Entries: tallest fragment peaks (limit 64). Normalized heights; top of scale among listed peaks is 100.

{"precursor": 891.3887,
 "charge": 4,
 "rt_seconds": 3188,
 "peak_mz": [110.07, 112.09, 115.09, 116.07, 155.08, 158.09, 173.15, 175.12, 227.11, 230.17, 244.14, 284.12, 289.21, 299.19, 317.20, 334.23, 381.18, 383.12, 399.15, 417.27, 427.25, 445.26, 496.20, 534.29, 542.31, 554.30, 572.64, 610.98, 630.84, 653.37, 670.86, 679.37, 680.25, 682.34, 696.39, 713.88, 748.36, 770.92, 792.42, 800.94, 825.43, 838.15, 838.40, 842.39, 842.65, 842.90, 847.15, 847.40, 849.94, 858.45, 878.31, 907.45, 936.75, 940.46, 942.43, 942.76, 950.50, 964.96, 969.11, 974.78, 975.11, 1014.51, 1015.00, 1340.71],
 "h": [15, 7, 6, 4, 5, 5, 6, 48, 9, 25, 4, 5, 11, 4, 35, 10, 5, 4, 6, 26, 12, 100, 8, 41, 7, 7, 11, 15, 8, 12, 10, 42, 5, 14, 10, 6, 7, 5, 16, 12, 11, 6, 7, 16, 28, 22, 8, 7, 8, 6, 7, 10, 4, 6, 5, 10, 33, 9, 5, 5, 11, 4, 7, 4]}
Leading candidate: [TMT6plex]-SQPPGEDS[Phospho]DT[Phospho]DVDDDSRPPGRPAEVHLER (very high, 99%)
Chemical formula: C137[13C]4H223N42[15N]O61P2; Mass error: +0.2 ppm; Bonds covered: 16 of 28; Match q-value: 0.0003; Source protein: Mediator of DNA damage checkpoint protein 1 (MDC1, Q14676); Location: 292-320; Neutral mass: 3561.526 Da
Fragment matches: 175.12 is y1; 554.30 is y4; 653.37 is y5; 950.50 is y8; 630.84 is y11 2+; 679.37 is y12 2+; 800.94 is y14 2+; 534.29 is y14 3+; 858.45 is y15 2+; 572.64 is y15 3+; 610.98 is y16 3+; 682.34 is y18 3+; 317.20 is b1; 445.26 is b2; 542.31 is b3; 696.39 is b5; 825.43 is b6; 940.46 is b7; 158.09 is y1-NH3; 1340.71 is y12-NH3; 670.86 is y12-NH3 2+; 792.42 is y14-NH3 2+; 849.94 is y15-NH3 2+; 907.45 is y16-NH3 2+; 964.96 is y17-NH3 2+; 1014.51 is y18-NH3 2+; 427.25 is b2-H2O; 289.21 is a1; 417.27 is a2; 155.08 is internal-PG; 244.14 is internal-SR; 284.12 is internal-PGE; 381.18 is internal-PPGE; 399.15 is internal-PGED; 496.20 is internal-PPGED; 110.07 is immonium H; 112.09 is immonium R-NH3; 230.17 is tag ion; 1015.00 is y18-NH3 2+ 13C

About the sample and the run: The sample was sourced from Homo sapiens. The sample: strain: HuCCT1; material: biliary tract cancer cells; extract: IMAC phosphopeptide enrichment. Digestion enzyme: trypsin. Acquired on Q Exactive.